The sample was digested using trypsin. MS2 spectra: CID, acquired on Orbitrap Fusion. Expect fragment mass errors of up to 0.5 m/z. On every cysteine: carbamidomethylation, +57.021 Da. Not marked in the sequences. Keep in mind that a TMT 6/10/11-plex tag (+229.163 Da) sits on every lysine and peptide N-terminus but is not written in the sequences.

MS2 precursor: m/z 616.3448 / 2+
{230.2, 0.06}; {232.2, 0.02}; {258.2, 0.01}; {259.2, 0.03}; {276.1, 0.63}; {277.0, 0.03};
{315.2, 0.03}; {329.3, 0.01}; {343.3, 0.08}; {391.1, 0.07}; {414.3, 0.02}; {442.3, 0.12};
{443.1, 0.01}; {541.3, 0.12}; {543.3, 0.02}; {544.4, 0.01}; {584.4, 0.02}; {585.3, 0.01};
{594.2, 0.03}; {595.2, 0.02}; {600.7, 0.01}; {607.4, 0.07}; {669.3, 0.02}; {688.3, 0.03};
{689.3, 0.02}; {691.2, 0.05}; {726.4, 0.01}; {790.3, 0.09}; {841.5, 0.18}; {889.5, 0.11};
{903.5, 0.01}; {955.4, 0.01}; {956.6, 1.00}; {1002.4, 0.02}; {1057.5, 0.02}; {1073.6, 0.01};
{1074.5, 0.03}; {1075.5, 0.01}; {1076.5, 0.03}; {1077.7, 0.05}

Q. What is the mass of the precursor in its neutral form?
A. 1230.675 Da, the result of (m/z minus 1.00728) times 2.

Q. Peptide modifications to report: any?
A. None.

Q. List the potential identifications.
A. LVVAGGDDTR (confident)

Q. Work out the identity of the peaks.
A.
956.6: b8
276.1: y2
841.5: b7
541.3: b3
442.3: b2
889.5: y9
790.3: y8
343.3: b1
391.1: y3
607.4: precursor-H2O^2+
691.2: y7
315.2: a1
259.2: y2-NH3
669.3: b5
1057.5: b9
414.3: a2
443.1: b2 M+1

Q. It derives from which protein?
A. U3 small nucleolar RNA-interacting protein 2 (PAPYR_4354, A0ABQ8UQ03), residues 153 to 162.

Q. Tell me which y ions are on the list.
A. y2, y3, y7, y8 and y9.

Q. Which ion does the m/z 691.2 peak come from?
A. The ion observed at m/z 691.2 is y7. It represents the last 7 residues (AGGDDTR), charge 1+.

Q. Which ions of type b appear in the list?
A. b1, b2, b3, b5, b7, b8 and b9.